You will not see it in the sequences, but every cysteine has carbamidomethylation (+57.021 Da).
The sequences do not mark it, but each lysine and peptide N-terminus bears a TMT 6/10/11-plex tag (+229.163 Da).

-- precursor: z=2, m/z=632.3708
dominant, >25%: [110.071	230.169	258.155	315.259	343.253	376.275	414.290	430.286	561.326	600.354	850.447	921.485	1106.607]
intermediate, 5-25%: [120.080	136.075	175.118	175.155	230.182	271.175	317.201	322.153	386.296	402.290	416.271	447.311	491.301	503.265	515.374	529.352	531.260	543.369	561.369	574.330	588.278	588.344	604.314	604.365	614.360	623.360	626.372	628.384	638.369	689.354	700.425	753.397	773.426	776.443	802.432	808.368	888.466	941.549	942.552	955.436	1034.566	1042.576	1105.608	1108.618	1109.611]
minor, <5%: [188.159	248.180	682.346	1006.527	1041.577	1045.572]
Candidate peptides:
- LAPDFDK (confidence 99%)
Formula: C53[13C]8H96N10[15N]2O16
Explained intensity: 44%
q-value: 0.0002
Measured neutral mass: 1262.727 Da
Explained peaks: 120.080 -> immonium F, 230.169 -> tag ion, 315.259 -> a1, 343.253 -> b1, 376.275 -> y1, 386.296 -> a2, 414.290 -> b2, 491.301 -> y2, 623.360 -> precursor-18^2+, 626.372 -> b4, 638.369 -> y3, 753.397 -> y4, 850.447 -> y5, 888.466 -> b6, 921.485 -> y6

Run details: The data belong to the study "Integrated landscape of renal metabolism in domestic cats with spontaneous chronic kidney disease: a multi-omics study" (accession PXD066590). Species sampled: Felis catus. Protease used: trypsin. Acquisition was done on Orbitrap Fusion Lumos.